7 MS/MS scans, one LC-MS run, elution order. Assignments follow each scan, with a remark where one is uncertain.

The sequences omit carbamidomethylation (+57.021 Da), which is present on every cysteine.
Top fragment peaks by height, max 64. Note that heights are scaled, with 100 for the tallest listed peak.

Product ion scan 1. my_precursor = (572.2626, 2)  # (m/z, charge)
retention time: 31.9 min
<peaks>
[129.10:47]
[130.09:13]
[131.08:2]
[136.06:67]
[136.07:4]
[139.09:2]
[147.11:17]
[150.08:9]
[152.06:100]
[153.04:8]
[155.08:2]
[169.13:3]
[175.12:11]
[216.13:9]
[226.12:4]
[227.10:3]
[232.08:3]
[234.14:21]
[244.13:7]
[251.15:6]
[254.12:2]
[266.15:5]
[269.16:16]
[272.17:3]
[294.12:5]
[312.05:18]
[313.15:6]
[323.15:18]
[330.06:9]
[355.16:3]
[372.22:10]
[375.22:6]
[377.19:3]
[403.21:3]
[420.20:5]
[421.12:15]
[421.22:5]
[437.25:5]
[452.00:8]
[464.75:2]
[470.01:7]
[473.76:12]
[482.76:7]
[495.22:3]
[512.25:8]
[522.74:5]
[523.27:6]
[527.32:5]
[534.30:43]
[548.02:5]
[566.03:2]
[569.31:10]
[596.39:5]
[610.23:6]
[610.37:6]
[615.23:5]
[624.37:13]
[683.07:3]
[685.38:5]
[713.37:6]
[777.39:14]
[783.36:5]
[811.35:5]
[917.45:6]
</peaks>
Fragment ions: 269.16 (y2), 437.25 (y4), 534.30 (y5), 244.13 (b2), 610.23 (b5), 251.15 (y2-H2O), 917.45 (y9-H3PO4), 226.12 (b2-H2O), 227.10 (b2-NH3), 313.15 (b3-H3PO4), 512.25 (b5-H3PO4), 777.39 (b8-H3PO4), 216.13 (a2), 523.27 (parent-H3PO4^2)
Best candidate: KDS(ph)AQPPAHL
Conf.: 99%
Molecular formula: C46H75N14O18P
Matched intensity: 21%
Bonds covered: 4 of 9
Protein's organism: Mus musculus

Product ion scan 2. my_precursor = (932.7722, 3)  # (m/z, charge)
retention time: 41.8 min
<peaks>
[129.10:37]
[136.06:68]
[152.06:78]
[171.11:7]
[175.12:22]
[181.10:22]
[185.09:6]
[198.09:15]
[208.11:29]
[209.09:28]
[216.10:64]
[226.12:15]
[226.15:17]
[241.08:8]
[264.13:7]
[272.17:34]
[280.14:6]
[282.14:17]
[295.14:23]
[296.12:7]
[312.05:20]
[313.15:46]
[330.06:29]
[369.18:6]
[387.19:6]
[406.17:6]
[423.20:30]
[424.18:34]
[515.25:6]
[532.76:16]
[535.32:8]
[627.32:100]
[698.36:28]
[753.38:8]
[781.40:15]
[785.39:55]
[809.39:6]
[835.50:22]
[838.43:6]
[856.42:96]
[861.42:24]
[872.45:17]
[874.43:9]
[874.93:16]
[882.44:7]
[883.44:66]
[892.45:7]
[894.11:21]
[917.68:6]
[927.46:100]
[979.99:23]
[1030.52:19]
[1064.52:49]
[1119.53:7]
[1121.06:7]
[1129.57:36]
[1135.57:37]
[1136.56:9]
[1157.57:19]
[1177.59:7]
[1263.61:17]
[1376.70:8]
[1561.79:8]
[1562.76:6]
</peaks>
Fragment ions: 175.12 (y1), 272.17 (y2), 627.32 (y6), 698.36 (y7), 785.39 (y8), 856.42 (y9), 927.46 (y10), 1064.52 (y11), 532.76 (y11^2), 1135.57 (y12), 1263.61 (y13), 1376.70 (y14), 1561.79 (y16), 781.40 (y16^2), 226.12 (b2), 313.15 (b3), 369.18 (y3-NH3), 838.43 (y9-H2O), 872.45 (y18-H3PO4^2), 979.99 (y20-H3PO4^2), 1030.52 (y21-H3PO4^2), 1129.57 (y23-H3PO4^2), 208.11 (b2-H2O), 209.09 (b2-NH3), 295.14 (b3-H2O), 296.12 (b3-NH3), 423.20 (b4-H2O), 424.18 (b4-NH3), 809.39 (b8-H2O), 171.11 (int(LG)), 185.09 (int(PS)), 198.09 (int(SQ-H2O)), 216.10 (int(SQ)), 280.14 (int(AHA)), 515.25 (int(PTTSQ))
Best candidate: QPSQPTTSQS(ph)LGQLQAHAASAPGSNPR
Conf.: 90%
Close rivals: QPSQPTTS(ph)QSLGQLQAHAASAPGSNPR 10%
Molecular formula: C112H183N38O44P
Matched intensity: 64%
Bonds covered: 14 of 26

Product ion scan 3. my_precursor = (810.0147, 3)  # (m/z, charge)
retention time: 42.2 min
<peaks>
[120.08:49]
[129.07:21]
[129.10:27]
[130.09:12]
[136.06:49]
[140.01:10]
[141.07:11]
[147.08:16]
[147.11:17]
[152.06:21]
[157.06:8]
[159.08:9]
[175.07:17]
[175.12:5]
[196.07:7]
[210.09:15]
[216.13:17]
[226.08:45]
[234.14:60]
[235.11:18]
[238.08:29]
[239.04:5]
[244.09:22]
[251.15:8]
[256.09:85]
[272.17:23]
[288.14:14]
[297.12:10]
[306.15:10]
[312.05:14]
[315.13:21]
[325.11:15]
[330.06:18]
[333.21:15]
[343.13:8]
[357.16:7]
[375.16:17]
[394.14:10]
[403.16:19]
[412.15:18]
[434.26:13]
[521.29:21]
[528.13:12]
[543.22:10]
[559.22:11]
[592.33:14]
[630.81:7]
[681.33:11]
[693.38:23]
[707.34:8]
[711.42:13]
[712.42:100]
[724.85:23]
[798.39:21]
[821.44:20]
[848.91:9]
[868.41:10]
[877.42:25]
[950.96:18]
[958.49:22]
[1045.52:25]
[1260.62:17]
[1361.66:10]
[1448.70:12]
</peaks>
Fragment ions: 147.11 (y1), 234.14 (y2), 333.21 (y3), 434.26 (y4), 521.29 (y5), 592.33 (y6), 693.38 (y7), 821.44 (y8), 958.49 (y9), 1045.52 (y10), 1260.62 (y12), 630.81 (y12^2), 1361.66 (y13), 681.33 (y13^2), 1448.70 (y14), 724.85 (y14^2), 798.39 (y15^2), 848.91 (y16^2), 877.42 (y17^2), 950.96 (y18^2), 175.07 (b2), 528.13 (b5), 129.10 (y1-H2O), 130.09 (y1-NH3), 216.13 (y2-H2O), 868.41 (y17-H2O^2), 157.06 (b2-H2O), 244.09 (b3-H3PO4), 315.13 (b4-H3PO4), 147.08 (a2), 141.07 (int(GT-H2O)), 159.08 (int(GT)), 235.11 (int(FS)), 239.04 (int(S(ph)A)), 288.14 (int(FGT-H2O)), 306.15 (int(FGT)), 120.08 (F immonium)
Best candidate: SSS(ph)ADFGTFSTSQSHQTASTVSK
Conf.: 75%
Close rivals: SS(ph)SADFGTFSTSQSHQTASTVSK 15%; S(ph)SSADFGTFSTSQSHQTASTVSK 5%
Protein's organism: Mus musculus

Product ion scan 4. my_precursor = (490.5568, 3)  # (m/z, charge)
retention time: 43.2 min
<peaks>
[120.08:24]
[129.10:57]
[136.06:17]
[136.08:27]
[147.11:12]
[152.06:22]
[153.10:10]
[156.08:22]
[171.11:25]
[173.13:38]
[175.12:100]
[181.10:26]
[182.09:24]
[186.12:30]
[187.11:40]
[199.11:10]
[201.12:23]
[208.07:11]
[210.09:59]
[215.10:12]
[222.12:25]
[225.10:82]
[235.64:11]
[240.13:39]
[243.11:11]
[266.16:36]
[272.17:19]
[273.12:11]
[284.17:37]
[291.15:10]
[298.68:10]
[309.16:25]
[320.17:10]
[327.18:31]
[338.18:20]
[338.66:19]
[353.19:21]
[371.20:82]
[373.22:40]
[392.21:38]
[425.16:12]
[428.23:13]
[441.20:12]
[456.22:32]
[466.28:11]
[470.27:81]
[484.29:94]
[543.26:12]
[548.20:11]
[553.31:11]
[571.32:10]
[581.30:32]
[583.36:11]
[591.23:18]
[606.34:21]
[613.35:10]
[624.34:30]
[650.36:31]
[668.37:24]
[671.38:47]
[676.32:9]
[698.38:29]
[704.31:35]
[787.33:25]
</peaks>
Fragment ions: 175.12 (y1), 373.22 (y3), 470.27 (y4), 235.64 (y4^2), 571.32 (y5), 668.37 (y6), 425.16 (b3), 553.31 (y5-H2O), 650.36 (y6-H2O), 327.18 (b3-H3PO4), 591.23 (b5-H3PO4), 704.31 (b6-H3PO4)
Best candidate: SRT(ph)PS(ph)LPTPPTR
Conf.: 50%
Close rivals: S(ph)RTPS(ph)LPTPPTR 45%
Protein's organism: Mus musculus

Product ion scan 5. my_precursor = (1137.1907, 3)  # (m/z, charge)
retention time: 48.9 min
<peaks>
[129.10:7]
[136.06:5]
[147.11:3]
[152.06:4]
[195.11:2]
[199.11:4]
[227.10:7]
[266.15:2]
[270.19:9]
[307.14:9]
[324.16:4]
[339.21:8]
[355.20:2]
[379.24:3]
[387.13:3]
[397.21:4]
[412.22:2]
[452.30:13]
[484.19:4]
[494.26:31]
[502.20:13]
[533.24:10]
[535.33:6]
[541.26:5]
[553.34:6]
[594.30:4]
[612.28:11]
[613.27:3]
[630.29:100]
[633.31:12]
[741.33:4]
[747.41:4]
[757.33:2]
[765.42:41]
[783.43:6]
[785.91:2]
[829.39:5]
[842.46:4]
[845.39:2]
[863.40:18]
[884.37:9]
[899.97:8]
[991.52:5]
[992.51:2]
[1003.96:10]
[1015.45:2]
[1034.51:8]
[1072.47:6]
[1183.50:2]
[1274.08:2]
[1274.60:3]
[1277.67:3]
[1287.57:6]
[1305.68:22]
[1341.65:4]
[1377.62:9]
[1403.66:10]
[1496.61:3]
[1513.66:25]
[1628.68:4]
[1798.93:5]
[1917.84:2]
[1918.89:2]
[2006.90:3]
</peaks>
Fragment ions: 147.11 (y1), 307.14 (y2), 533.24 (y4), 630.29 (y5), 829.39 (y7), 1015.45 (y9), 1072.47 (y10), 1287.57 (y12), 1513.66 (y14), 757.33 (y14^2), 1628.68 (y15), 2006.90 (y19), 1003.96 (y19^2), 1274.08 (y24^2), 270.19 (b2), 863.40 (b7), 1274.60 (b11), 1403.66 (b12), 129.10 (y1-H2O), 612.28 (y5-H2O), 741.33 (y6-NH3), 1183.50 (y11-NH3), 1496.61 (y14-NH3), 339.21 (b3-H3PO4), 452.30 (b4-H3PO4), 553.34 (b5-H3PO4), 633.31 (b5-H2O), 765.42 (b7-H3PO4), 845.39 (b7-H2O), 991.52 (b9-H3PO4), 1305.68 (b12-H3PO4), 785.91 (b15-H3PO4^2), 842.46 (b16-H3PO4^2), 1798.93 (b17-H3PO4), 899.97 (b17-H3PO4^2), 1341.65 (b26-H3PO4^2), 195.11 (int(PP)), 199.11 (int(TP)), 227.10 (int(PE)), 266.15 (int(PPA)), 324.16 (int(EPP)), 355.20 (int(PEK)), 379.24 (int(PPAL)), 387.13 (int(PEC)), 397.21 (int(PALD)), 494.26 (int(PPALD)), 541.26 (int(PEKGE))
Best candidate: RLS(ph)LTPDPEKGEPPALDPESQGGEAQPPECK
Conf.: 98%
Molecular formula: C141H226N39O55PS
Matched intensity: 84%
Bonds covered: 14 of 30
Protein's organism: Mus musculus

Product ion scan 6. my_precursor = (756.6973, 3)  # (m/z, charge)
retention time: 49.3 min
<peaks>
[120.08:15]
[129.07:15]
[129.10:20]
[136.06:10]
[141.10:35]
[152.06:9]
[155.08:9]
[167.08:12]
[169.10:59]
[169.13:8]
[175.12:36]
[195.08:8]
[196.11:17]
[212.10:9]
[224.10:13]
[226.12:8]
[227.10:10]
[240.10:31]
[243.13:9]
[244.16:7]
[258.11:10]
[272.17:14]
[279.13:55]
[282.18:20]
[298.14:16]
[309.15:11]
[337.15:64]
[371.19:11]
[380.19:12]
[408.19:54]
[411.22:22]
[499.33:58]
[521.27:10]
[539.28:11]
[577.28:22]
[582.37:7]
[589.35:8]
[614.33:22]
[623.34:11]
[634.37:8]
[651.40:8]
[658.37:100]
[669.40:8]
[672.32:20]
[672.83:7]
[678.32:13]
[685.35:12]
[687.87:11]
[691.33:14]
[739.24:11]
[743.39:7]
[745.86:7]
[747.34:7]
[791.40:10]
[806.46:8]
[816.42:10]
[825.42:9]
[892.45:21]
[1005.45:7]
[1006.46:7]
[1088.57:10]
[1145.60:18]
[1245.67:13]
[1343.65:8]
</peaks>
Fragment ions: 175.12 (y1), 499.33 (y4), 1343.65 (y12), 672.32 (y12^2), 745.86 (y13^2), 240.10 (b2), 337.15 (b3), 408.19 (b4), 521.27 (b5), 582.37 (y5-H3PO4), 669.40 (y6-H3PO4), 806.46 (y7-H3PO4), 1245.67 (y12-H3PO4), 623.34 (y12-H3PO4^2), 825.42 (y15-H3PO4^2), 212.10 (a2), 309.15 (a3), 380.19 (a4), 282.18 (int(PAL)), 298.14 (int(PEA)), 371.19 (int(LEQ)), 411.22 (int(PALE)), 539.28 (int(PALEQ)), 577.28 (int(PEAAAH)), 120.08 (F immonium)
Best candidate: (pyro)-QQPALEQFPEAAAHST(ph)PVKR
Conf.: 90%
Close rivals: (pyro)-QQPALEQFPEAAAHS(ph)TPVKR 5%
Molecular formula: C97H151N28O33P
Matched intensity: 44%
Bonds covered: 8 of 19

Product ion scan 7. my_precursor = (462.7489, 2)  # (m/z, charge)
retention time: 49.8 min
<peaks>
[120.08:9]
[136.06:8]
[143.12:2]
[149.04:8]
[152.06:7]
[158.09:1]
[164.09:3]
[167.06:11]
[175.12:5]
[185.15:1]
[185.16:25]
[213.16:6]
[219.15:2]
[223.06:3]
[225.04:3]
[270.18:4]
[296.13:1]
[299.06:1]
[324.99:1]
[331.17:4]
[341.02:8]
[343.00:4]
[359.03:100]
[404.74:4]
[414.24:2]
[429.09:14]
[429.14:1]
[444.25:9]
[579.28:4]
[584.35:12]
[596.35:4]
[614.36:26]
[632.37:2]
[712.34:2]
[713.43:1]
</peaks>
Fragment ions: 175.12 (y1), 712.34 (y6), 213.16 (b2), 270.18 (b3), 158.09 (y1-NH3), 331.17 (y3-H3PO4), 444.25 (y4-H3PO4), 614.36 (y6-H3PO4), 713.43 (y7-H3PO4), 185.16 (a2)
Best candidate: LVGIIS(ph)SR
Conf.: 55%
Close rivals: LVGIISS(ph)R 40%
Protein's organism: Mus musculus

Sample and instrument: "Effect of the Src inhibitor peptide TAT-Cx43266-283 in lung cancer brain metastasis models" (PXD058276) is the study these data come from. The biological material was derived from Mus musculus. The study tests whether the Src inhibitor peptide TAT-Cx43266-283 acts against lung cancer brain metastasis, using cancer stem cells from the murine LLC lung cancer line in vitro and as intracranial implants in immunocompetent mice. Phosphoproteomics of cells or brain tumour tissue was used to find signalling pathways changed by the peptide. Recorded for this sample: extract: phosphopeptides (titanium dioxide enrichment). Proteolysis was carried out with trypsin. Instrument: Q Exactive.